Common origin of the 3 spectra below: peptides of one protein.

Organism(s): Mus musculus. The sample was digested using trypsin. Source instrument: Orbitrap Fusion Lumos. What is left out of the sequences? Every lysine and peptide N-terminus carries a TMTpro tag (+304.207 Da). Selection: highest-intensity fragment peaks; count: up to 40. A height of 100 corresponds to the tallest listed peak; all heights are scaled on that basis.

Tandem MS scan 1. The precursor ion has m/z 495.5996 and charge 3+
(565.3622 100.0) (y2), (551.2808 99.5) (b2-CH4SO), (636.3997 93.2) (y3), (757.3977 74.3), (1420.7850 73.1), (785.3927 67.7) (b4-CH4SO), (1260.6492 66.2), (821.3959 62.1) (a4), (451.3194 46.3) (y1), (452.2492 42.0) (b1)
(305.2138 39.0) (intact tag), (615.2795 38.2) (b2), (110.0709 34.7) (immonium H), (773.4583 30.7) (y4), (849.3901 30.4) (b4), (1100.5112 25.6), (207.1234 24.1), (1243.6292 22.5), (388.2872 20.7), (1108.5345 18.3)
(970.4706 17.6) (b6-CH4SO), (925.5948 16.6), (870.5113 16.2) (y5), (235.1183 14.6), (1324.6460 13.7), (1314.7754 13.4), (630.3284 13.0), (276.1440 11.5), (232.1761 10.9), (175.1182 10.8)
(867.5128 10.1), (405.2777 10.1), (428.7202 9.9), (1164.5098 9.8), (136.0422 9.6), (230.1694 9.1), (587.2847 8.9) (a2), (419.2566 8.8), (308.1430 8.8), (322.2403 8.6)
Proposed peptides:
1. M(+15.99)M(+31.99)PHANK [90%]

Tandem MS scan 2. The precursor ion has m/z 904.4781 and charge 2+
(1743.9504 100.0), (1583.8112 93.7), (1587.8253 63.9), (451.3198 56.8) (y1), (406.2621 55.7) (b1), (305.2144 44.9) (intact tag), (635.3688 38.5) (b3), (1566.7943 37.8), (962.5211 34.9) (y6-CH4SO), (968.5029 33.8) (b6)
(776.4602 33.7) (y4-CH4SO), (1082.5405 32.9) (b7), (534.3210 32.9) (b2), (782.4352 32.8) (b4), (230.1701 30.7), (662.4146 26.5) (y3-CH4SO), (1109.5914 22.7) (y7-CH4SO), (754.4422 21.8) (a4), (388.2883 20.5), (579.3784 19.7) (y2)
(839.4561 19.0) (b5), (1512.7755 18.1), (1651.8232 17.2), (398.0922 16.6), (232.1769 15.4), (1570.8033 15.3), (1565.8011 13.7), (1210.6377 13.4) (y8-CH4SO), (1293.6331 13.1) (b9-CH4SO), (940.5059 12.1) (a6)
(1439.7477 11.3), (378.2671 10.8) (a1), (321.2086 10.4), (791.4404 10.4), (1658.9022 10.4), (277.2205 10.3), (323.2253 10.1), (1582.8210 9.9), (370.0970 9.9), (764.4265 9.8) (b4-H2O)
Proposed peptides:
1. TQTFGENM(+15.99)QK [99%]

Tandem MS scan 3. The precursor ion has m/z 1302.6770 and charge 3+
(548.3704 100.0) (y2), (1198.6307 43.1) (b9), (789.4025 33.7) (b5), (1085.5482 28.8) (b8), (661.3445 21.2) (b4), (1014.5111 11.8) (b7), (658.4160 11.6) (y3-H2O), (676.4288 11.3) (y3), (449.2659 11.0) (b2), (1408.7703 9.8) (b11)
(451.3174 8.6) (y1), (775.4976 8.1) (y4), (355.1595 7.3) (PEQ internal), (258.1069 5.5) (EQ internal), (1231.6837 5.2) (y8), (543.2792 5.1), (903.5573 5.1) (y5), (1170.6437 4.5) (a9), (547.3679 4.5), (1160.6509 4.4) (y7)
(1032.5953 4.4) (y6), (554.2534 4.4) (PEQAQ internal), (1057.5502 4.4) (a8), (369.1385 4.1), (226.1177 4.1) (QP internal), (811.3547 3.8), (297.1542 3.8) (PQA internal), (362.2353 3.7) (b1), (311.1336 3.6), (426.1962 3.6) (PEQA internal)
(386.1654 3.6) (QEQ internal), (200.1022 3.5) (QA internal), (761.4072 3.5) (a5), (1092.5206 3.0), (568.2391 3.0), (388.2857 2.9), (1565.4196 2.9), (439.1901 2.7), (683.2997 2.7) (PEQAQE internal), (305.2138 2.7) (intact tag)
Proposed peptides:
1. GSPDQPQALPLPEQAQEQAQEQAQEQVQPK [99%]

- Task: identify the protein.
  Apolipoprotein A-IV (Apoa4, P06728).

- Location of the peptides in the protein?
  MMPHANK (113-119), TQTFGENMQK (121-130), GSPDQPQALPLPEQAQEQAQEQAQEQVQPK (362-391).

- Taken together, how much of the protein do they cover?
  Coverage: 47 of 395 residues, 12%.